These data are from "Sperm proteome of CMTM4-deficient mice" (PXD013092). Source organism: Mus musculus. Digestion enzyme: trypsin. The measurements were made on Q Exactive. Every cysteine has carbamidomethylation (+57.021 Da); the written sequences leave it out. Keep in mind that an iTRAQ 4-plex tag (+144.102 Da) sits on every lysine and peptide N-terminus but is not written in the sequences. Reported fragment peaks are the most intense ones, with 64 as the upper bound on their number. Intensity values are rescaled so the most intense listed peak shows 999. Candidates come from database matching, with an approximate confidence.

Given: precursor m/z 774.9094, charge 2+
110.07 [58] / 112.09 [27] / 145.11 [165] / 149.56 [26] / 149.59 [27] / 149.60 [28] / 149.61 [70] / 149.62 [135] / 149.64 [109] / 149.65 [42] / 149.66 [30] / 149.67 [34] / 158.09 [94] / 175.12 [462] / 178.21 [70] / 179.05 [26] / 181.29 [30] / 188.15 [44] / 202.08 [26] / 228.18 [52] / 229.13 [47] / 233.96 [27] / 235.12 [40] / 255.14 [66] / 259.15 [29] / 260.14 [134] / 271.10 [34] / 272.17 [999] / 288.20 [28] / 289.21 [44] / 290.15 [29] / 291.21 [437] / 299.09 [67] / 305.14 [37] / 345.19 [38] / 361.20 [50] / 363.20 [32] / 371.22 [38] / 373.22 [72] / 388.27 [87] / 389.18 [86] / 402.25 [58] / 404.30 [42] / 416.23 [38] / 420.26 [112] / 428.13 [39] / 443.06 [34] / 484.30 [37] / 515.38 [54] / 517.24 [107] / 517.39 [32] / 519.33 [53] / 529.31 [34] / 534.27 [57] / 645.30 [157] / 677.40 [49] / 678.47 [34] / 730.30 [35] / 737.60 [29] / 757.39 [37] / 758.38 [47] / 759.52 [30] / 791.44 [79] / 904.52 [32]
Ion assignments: 291.21 (y1), 420.26 (y2), 519.33 (y3), 677.40 (y5), 791.44 (y6), 904.52 (y7), 260.14 (b1), 389.18 (b2), 517.24 (b3), 645.30 (b4), 758.38 (b5), 402.25 (y2-H2O), 145.11 (whole tag)
Peptide call: DEQQINSAVEK, probability 0.99
Chemical formula: C59[13C]6H109N17[15N]2O24
Calculated mass: 1547.8035 Da
Mass error: +0.5 ppm
Matched intensity: 29%
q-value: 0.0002
Measured neutral mass: 1547.804 Da
Residues whose order the peaks leave open: S7-A8